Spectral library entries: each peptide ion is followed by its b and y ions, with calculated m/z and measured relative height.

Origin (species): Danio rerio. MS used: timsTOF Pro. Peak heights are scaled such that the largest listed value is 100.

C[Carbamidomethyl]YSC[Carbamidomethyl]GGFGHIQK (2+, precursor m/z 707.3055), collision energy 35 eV
275.17 | 28 <y2> / 324.10 | 67 <b2> / 388.26 | 42 <y3> / 411.13 | 100 <b3> / 525.31 | 19 <y4> / 571.16 | 14 <b4> / 582.34 | 16 <y5> / 628.19 | 6 <b5> / 685.21 | 3 <b6> / 729.40 | 13 <y6>
786.43 | 19 <y7> / 832.28 | 3 <b7> / 843.45 | 8 <y8> / 889.30 | 11 <b8> / 1003.48 | 11 <y9> / 1026.36 | 3 <b9> / 1090.51 | 17 <y10> / 1139.44 | 22 <b10> / 1267.50 | 10 <b11>

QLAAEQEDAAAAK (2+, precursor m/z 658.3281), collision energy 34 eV
242.15 | 58 <b2> / 289.19 | 100 <y3> / 360.22 | 22 <y4> / 384.22 | 26 <b4> / 431.26 | 68 <y5> / 513.27 | 64 <b5> / 546.29 | 22 <y6> / 675.33 | 80 <y7> / 803.39 | 20 <y8> / 932.43 | 96 <y9>
1003.47 | 68 <y10> / 1074.51 | 40 <y11>

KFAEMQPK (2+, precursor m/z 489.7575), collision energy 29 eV
244.17 | 18 <y2> / 276.17 | 24 <b2> / 347.21 | 23 <b3> / 372.22 | 25 <y3> / 476.25 | 24 <b4> / 503.26 | 31 <y4> / 607.29 | 34 <b5> / 632.31 | 30 <y5> / 703.34 | 100 <y6> / 735.35 | 5 <b6>
832.40 | 26 <b7> / 850.41 | 62 <y7>

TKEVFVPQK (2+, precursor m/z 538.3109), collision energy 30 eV
230.15 | 11 <b2> / 275.17 | 28 <y2> / 359.19 | 21 <b3> / 372.22 | 100 <y3> / 458.26 | 27 <b4> / 471.29 | 13 <y4> / 605.33 | 5 <b5> / 618.36 | 25 <y5> / 704.40 | 10 <b6> / 717.43 | 47 <y6>
846.47 | 26 <y7>

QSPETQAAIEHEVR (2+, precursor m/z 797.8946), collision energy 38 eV
442.19 | 54 <b4> / 540.29 | 54 <y4> / 669.33 | 29 <y5> / 782.42 | 46 <y6> / 853.45 | 100 <y7> / 924.49 | 13 <y8> / 1379.69 | 32 <y12> / 1466.72 | 15 <y13>

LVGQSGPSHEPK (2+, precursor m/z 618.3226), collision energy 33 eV
213.16 | 18 <b2> / 244.17 | 92 <y2> / 270.18 | 84 <b3> / 510.27 | 43 <y4> / 542.29 | 20 <b6> / 597.30 | 49 <y5> / 694.35 | 53 <y6> / 751.37 | 94 <y7> / 838.41 | 100 <y8> / 863.44 | 29 <b9>
966.46 | 45 <y9> / 992.48 | 41 <b10> / 1023.49 | 51 <y10>

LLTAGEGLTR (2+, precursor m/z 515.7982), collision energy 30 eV
276.17 | 52 <y2> / 328.22 | 75 <b3> / 389.25 | 63 <y3> / 399.26 | 65 <b4> / 446.27 | 88 <y4> / 575.31 | 85 <y5> / 632.34 | 100 <y6> / 642.35 | 42 <b7> / 703.37 | 94 <y7> / 804.42 | 69 <y8>
917.51 | 37 <y9>

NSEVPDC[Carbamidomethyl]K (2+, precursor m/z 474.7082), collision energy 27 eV
307.14 | 53 <y2> / 331.12 | 61 <b3> / 422.17 | 94 <y3> / 519.22 | 36 <y4> / 618.29 | 100 <y5> / 747.33 | 69 <y6> / 834.37 | 11 <y7>

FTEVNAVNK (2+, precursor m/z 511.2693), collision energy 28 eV
249.12 | 51 <b2> / 261.16 | 44 <y2> / 360.22 | 100 <y3> / 378.17 | 14 <b3> / 431.26 | 60 <y4> / 477.23 | 65 <b4> / 545.30 | 96 <y5> / 644.37 | 54 <y6> / 761.38 | 55 <b7> / 773.42 | 60 <y7>
874.46 | 11 <y8>

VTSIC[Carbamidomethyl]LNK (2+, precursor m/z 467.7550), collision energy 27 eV
261.16 | 25 <y2> / 288.16 | 20 <b3> / 374.24 | 58 <y3> / 401.24 | 6 <b4> / 534.27 | 87 <y4> / 647.35 | 35 <y5> / 734.39 | 75 <y6> / 788.40 | 5 <b7> / 835.43 | 100 <y7>

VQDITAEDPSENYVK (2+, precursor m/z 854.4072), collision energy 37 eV
228.13 | 56 <b2> / 343.16 | 71 <b3> / 409.24 | 34 <y3> / 456.25 | 100 <b4> / 523.29 | 44 <y4> / 557.29 | 79 <b5> / 628.33 | 56 <b6> / 652.33 | 60 <y5> / 739.36 | 69 <y6> / 757.37 | 89 <b7>
836.41 | 58 <y7> / 872.40 | 68 <b8> / 951.44 | 16 <y8> / 1080.48 | 66 <y9> / 1151.52 | 32 <y10> / 1252.57 | 73 <y11>

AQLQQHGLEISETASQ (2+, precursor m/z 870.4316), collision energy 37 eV
234.11 | 100 <y2> / 305.15 | 39 <y3> / 313.19 | 10 <b3> / 406.19 | 71 <y4> / 441.25 | 43 <b4> / 535.24 | 43 <y5> / 569.30 | 59 <b5> / 622.27 | 95 <y6> / 706.36 | 39 <b6> / 735.35 | 27 <y7>
763.38 | 63 <b7> / 864.39 | 26 <y8> / 876.47 | 16 <b8> / 977.48 | 20 <y9> / 1005.51 | 26 <b9> / 1118.60 | 13 <b10> / 1334.67 | 10 <b12>

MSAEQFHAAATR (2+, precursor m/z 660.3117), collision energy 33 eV
219.08 | 31 <b2> / 276.17 | 80 <y2> / 290.12 | 74 <b3> / 418.24 | 49 <y4> / 419.16 | 38 <b4> / 489.28 | 100 <y5> / 547.22 | 25 <b5> / 626.34 | 92 <y6> / 694.29 | 33 <b6> / 773.41 | 81 <y7>
831.35 | 25 <b7> / 901.46 | 23 <y8> / 973.42 | 18 <b9> / 1030.51 | 51 <y9> / 1044.46 | 30 <b10> / 1101.54 | 23 <y10>